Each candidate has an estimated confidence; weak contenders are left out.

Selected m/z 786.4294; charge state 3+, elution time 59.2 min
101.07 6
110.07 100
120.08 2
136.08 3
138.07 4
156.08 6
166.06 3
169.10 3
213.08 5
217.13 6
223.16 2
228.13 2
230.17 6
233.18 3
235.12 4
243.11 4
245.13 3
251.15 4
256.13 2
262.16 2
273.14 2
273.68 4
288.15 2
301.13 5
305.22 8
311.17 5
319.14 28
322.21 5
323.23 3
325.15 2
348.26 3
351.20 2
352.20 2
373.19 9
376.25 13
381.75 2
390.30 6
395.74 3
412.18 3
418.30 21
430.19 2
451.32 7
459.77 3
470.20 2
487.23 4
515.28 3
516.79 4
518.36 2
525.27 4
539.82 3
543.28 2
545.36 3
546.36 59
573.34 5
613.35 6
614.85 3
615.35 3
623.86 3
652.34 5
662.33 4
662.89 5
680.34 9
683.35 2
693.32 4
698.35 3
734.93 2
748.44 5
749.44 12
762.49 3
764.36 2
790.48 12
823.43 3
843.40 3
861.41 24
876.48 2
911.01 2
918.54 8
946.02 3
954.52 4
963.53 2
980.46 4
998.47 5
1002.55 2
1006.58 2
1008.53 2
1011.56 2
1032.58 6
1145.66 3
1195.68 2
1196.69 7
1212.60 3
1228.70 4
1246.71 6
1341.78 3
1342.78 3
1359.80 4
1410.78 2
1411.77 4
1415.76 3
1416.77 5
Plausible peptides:
  (+304.21)-IQPFQNLTLHPASSSLHY: confident, 99%
Theoretical neutral mass: 2356.2500 Da
Error: +6.9 ppm
Intensity explained: 66%
Taxon: Homo sapiens
Measured neutral mass: 2356.266 Da
Order taken from the database: P3-F4, H17-Y18
Peak assignments:
- 101.07: imm. Q
- 110.07: imm. H
- 120.08: imm. F
- 136.08: imm. Y
- 169.10: int. PA
- 217.13: int. PF-CO
- 223.16: int. LH-CO
- 228.13: int. NL
- 235.12: int. HP
- 243.11: int. QN
- 245.13: int. PF
- 251.15: int. LH
- 256.13: int. PAS
- 301.13: y2-H2O+
- 305.22: whole tag
- 319.14: y2+
- 352.20: int. TLH
- 373.19: int. QPF
- 390.30: a1+
- 418.30: b1+
- 430.19: int. PASSS
- 487.23: int. PFQN
- 518.36: a2+
- 543.28: int. PASSSL
- 546.36: b2+
- 693.32: y6+
- 762.49: a4+
- 764.36: y7+
- 790.48: b4+
- 843.40: y8-H2O+
- 861.41: y8+
- 911.01: b14-H2O++
- 918.54: b5+
- 954.52: b15-H2O++
- 963.53: b15++
- 980.46: y9-H2O+
- 998.47: y9+
- 1011.56: b16-NH3++
- 1032.58: b6+
- 1145.66: b7+
- 1212.60: y11+
- 1228.70: b8-H2O+
- 1246.71: b8+
- 1341.78: b9-H2O+
- 1342.78: b9-NH3+
- 1359.80: b9+

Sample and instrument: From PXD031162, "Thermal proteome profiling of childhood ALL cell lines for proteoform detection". organism=Homo sapiens. The sample: material: cells; health: childhood B cell precursor acute lymphoblastic leukemia; extract: soluble protein after heat treatment; fraction: 55. Enzymatic digestion was performed using trypsin. MS instrument: Q Exactive HF | fragmentation: HCD.